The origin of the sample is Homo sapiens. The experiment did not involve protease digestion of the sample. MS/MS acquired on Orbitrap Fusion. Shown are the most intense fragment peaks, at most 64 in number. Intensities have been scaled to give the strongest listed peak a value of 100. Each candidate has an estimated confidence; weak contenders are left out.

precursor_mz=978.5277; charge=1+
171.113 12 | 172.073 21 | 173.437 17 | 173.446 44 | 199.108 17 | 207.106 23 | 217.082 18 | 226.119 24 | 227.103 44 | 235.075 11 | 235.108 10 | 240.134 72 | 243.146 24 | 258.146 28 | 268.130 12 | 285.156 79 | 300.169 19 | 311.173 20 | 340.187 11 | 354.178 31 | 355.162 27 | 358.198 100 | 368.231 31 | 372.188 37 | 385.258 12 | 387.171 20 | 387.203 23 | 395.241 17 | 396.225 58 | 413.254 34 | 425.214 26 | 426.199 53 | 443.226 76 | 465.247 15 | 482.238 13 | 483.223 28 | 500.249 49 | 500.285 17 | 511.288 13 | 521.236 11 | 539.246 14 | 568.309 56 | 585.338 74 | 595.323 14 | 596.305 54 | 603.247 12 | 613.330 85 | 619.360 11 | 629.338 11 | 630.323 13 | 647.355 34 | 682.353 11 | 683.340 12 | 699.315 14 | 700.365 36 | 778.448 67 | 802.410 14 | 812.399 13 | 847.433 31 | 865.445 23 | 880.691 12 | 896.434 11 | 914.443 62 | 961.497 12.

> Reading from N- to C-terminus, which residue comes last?
It is leucine or isoleucine (L/I).

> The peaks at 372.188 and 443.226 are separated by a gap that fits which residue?
Gap: 71.038 | Match: alanine (A) | Residue mass: 71.037

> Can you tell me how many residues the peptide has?
9 residues long.

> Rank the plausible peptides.
ENKAGISFI
Estimated probability: 0.90

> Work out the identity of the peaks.
internal-GIS-H2O = 240.134 | internal-GIS = 258.146 | b3 = 372.188 | b4-H2O = 425.214 | b4-NH3 = 426.199 | b4 = 443.226 | b5-H2O = 482.238 | b5-NH3 = 483.223 | b5 = 500.249 | a6 = 585.338 | b6-H2O = 595.323 | b6-NH3 = 596.305 | b6 = 613.330 | b7-H2O = 682.353 | b7-NH3 = 683.340 | b7 = 700.365 | b8 = 847.433 | p-NH3 = 961.497

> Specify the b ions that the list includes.
b3, b4, b5, b6, b7 and b8.

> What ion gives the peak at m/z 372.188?
m/z 372.188 is due to b3, that is, the first 3 residues (ENK), charge 1+.

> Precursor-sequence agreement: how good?
m/z calculated: 978.5255. Resulting error: +2.3 ppm.